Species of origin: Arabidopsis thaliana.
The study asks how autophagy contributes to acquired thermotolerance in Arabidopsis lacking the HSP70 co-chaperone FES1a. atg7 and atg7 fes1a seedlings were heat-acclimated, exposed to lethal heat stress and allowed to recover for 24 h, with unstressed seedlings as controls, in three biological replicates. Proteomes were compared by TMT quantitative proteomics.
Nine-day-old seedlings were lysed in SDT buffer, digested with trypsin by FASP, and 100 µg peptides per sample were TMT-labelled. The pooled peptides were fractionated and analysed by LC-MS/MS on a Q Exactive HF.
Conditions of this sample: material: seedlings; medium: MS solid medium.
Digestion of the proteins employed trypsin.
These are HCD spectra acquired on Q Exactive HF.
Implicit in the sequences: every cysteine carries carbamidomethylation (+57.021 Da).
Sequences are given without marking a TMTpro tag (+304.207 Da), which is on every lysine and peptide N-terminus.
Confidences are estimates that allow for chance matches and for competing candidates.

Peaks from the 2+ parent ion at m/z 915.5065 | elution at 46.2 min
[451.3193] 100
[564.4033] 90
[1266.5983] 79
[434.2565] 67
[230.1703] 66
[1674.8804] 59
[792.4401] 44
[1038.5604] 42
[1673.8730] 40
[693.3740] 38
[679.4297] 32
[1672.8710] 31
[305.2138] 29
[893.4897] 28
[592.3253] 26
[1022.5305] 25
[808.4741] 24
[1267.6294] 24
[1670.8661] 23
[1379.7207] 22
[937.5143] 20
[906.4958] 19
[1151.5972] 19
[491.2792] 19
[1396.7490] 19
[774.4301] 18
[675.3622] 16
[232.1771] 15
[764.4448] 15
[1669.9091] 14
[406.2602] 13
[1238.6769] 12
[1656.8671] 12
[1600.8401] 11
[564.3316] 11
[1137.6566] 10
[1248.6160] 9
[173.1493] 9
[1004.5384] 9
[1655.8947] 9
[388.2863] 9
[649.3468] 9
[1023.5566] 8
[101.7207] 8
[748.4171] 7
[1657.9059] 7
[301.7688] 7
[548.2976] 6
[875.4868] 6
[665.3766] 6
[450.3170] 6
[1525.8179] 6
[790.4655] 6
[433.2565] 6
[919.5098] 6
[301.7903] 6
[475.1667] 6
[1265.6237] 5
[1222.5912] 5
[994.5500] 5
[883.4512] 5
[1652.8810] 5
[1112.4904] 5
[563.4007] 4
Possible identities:
- EGTTVTEEDIK - almost certain
Mass error: +3.8 ppm
Matched intensity: 63%
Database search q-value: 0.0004
Residues whose order the peaks leave open: none
Labelled peaks: 451.3193 is y1; 564.4033 is y2; 679.4297 is y3; 808.4741 is y4; 937.5143 is y5; 1038.5604 is y6; 1238.6769 is y8; 1396.7490 is y10; 434.2565 is b1; 491.2792 is b2; 592.3253 is b3; 693.3740 is b4; 792.4401 is b5; 893.4897 is b6; 1022.5305 is b7; 1266.5983 is b9; 790.4655 is y4-H2O; 919.5098 is y5-H2O; 1379.7207 is y10-NH3; 675.3622 is b4-H2O; 774.4301 is b5-H2O; 406.2602 is a1; 564.3316 is a3; 665.3766 is a4; 764.4448 is a5; 906.4958 is parent-H2O++; 475.1667 is TEED internal; 305.2138 is intact tag